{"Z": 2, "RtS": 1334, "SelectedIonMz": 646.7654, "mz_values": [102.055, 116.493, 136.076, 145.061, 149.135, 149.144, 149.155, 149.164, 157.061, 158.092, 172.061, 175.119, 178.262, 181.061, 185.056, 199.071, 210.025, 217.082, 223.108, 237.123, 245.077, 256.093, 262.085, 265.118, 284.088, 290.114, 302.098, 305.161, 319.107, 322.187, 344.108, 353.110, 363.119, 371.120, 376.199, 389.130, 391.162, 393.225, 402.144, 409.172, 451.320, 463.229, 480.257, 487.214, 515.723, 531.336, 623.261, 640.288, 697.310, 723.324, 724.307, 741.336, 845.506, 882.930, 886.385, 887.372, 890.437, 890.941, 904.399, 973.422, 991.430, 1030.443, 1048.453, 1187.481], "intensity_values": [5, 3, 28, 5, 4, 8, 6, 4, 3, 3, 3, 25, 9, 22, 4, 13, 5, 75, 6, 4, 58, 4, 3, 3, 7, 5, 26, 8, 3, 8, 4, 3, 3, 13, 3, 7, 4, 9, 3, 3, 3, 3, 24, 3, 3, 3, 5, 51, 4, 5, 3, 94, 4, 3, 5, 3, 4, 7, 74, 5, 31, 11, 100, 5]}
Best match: DEGSYTC[+57.0215]SAFR - confident
Precursor mass error: +1.8 ppm | Backbone bonds with an ion: 9 of 10 | From protein: Papilin (Papln, Q9EPX2) | Location: 1196-1206 | Observed mass: 1291.516 Da | Order not fixed by the main ion series: D1-E2
Matched peaks: 102.055: imm. E, 136.076: imm. Y, 145.061: int GS, 158.092: y1-NH3, 175.119: y1, 217.082: a2, 237.123: int YT-CO, 245.077: b2, 262.085: int TC[+57.0215], 265.118: int YT, 284.088: b3-H2O, 302.098: b3, 305.161: y2-NH3, 319.107: int C[+57.0215]SA, 322.187: y2, 371.120: b4-H2O, 376.199: y3-NH3, 389.130: b4, 393.225: y3, 409.172: int GSYT, 463.229: y4-NH3, 480.257: y4, 487.214: y8-H2O++, 515.723: y9-H2O++, 623.261: y5-NH3, 640.288: y5, 723.324: y6-H2O, 724.307: y6-NH3, 741.336: y6, 886.385: y7-H2O, 887.372: y7-NH3, 904.399: y7, 973.422: y8-H2O, 991.430: y8, 1030.443: y9-H2O, 1048.453: y9

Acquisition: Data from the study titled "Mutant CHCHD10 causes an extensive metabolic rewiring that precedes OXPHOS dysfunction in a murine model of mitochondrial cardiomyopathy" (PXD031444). Biological source: Mus musculus. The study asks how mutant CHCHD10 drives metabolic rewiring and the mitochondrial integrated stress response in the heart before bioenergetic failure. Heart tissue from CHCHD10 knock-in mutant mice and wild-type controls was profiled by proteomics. Experimental condition: material: heart. The protease here was trypsin. Peptides were fragmented with HCD and the spectra were recorded on Orbitrap Fusion Lumos.